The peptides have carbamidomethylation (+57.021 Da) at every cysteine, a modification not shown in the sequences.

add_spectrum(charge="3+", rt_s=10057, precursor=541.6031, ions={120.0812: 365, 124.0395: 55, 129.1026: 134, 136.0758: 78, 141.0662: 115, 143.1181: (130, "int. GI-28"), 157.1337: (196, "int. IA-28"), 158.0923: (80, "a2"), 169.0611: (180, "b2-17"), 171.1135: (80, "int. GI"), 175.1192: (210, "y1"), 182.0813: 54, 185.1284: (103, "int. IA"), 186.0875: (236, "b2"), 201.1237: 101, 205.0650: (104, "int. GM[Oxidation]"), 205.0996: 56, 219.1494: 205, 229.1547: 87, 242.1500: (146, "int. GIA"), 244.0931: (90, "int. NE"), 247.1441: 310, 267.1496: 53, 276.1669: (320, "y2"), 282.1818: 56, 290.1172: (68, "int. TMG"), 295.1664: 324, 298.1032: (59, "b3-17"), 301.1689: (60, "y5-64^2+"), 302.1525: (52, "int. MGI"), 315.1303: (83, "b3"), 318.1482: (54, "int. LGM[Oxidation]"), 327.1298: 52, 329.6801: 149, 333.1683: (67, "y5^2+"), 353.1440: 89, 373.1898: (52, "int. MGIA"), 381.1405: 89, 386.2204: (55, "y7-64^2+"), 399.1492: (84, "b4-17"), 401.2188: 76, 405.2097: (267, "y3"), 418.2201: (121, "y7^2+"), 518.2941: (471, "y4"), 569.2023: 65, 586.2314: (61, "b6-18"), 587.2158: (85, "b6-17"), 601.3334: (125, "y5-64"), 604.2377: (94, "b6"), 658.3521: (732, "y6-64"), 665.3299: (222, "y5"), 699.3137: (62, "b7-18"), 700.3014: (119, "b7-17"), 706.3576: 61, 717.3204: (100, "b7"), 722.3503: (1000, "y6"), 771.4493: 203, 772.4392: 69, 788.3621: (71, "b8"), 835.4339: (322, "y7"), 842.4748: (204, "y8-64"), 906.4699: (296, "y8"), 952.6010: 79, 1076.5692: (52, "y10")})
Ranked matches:
1) ANETMGIALGM[Oxidation]IETR [99%]
Modifications: oxidation on M11
Formula: C66H115N19O24S2
Monoisotopic mass: 1621.7804 Da
Error: +4.4 ppm
Intensity explained: 70%
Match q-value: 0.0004

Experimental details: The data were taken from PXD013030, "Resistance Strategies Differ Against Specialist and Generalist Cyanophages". Sample conditions: organism: Synechococcus; treatment: cyanophage infection. The digestion used trypsin. Instrument and fragmentation method: Q Exactive, HCD.